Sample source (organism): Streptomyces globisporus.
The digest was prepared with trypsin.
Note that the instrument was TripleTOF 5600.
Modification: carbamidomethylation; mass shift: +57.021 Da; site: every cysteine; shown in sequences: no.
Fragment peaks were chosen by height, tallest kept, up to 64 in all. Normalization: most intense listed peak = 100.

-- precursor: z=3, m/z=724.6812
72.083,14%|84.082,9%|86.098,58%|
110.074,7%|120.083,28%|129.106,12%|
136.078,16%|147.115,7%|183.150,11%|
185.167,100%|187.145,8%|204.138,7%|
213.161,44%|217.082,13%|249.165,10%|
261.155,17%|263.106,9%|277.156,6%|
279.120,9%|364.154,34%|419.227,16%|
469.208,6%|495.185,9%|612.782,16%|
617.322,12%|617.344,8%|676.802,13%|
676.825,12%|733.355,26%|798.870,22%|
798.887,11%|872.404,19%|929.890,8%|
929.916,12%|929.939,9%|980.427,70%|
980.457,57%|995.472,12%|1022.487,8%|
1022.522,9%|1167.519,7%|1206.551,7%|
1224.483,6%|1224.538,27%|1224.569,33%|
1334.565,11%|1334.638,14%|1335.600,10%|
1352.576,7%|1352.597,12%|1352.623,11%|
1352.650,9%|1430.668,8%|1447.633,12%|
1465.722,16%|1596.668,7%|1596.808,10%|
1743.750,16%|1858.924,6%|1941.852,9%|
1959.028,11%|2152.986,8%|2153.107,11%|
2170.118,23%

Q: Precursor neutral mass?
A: (m/z − 1.00728) × 3 = 2171.022 Da.

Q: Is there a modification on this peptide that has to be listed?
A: Negative.

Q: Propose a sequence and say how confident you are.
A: VITDFMLQGGDFTRGDGTGGK
Est. probability: 99%

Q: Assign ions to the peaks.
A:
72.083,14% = immonium V|84.082,9% = immonium K-NH3|86.098,58% = immonium L/I|
110.074,7% = n/a|120.083,28% = immonium F|129.106,12% = n/a|
136.078,16% = n/a|147.115,7% = y1+|183.150,11% = n/a|
185.167,100% = a2+|187.145,8% = n/a|204.138,7% = y2+|
213.161,44% = b2+|217.082,13% = internal-TD|249.165,10% = n/a|
261.155,17% = y3+|263.106,9% = n/a|277.156,6% = n/a|
279.120,9% = n/a|364.154,34% = n/a|419.227,16% = y5+|
469.208,6% = n/a|495.185,9% = n/a|612.782,16% = y13++|
617.322,12% = n/a|617.344,8% = n/a|676.802,13% = y14++|
676.825,12% = n/a|733.355,26% = y15++|798.870,22% = y16++|
798.887,11% = n/a|872.404,19% = y17++|929.890,8% = n/a|
929.916,12% = y18++|929.939,9% = n/a|980.427,70% = n/a|
980.457,57% = y19++|995.472,12% = y10+|1022.487,8% = n/a|
1022.522,9% = n/a|1167.519,7% = y12+|1206.551,7% = y13-H2O+|
1224.483,6% = n/a|1224.538,27% = n/a|1224.569,33% = y13+|
1334.565,11% = n/a|1334.638,14% = n/a|1335.600,10% = y14-NH3+|
1352.576,7% = n/a|1352.597,12% = n/a|1352.623,11% = y14+|
1352.650,9% = n/a|1430.668,8% = n/a|1447.633,12% = n/a|
1465.722,16% = y15+|1596.668,7% = n/a|1596.808,10% = n/a|
1743.750,16% = n/a|1858.924,6% = n/a|1941.852,9% = y19-H2O+|
1959.028,11% = n/a|2152.986,8% = n/a|2153.107,11% = n/a|
2170.118,23% = n/a

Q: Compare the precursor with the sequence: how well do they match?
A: A theoretical m/z of 724.6845 puts the error at -4.6 ppm.

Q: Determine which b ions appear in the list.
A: b2.

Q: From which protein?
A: Peptidyl-prolyl cis-trans isomerase (SGL43_04287, A0ABM9H0Y1), residues 55 to 75 (other genes whose proteins hold it: 2).